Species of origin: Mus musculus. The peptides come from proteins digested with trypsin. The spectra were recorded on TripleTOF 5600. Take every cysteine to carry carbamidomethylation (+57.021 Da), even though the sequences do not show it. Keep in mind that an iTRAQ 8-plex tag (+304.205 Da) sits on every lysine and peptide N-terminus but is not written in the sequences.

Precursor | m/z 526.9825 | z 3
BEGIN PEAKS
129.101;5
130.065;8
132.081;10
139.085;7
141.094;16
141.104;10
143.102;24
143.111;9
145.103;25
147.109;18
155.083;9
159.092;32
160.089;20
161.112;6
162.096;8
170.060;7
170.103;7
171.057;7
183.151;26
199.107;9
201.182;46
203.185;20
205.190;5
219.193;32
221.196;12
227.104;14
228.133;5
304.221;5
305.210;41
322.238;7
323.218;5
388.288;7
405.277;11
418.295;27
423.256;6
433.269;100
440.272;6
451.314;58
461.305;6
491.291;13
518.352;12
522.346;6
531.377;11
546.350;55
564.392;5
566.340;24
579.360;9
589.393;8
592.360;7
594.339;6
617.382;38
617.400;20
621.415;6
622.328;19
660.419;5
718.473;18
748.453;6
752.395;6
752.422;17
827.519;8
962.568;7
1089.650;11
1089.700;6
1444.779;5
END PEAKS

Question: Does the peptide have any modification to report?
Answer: No modifications to list.

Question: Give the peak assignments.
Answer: 451.314 -> y1 | 566.340 -> y2 | 752.422 -> y3 | 962.568 -> y5 | 433.269 -> b1 | 546.350 -> b2 | 617.400 -> b3 | 827.519 -> b5 | 405.277 -> a1 | 518.352 -> a2 | 589.393 -> a3 | 159.092 -> imm. W | 305.210 -> tag ion

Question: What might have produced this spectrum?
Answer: QLAPIWDK 99%

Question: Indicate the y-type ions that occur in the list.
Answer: y1, y2, y3 and y5.

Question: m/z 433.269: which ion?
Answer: m/z 433.269 is assigned as b1, that is, the first residue (Q), charge 1+.

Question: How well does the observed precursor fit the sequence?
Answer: Error -8.5 ppm vs. calculated m/z 526.9870.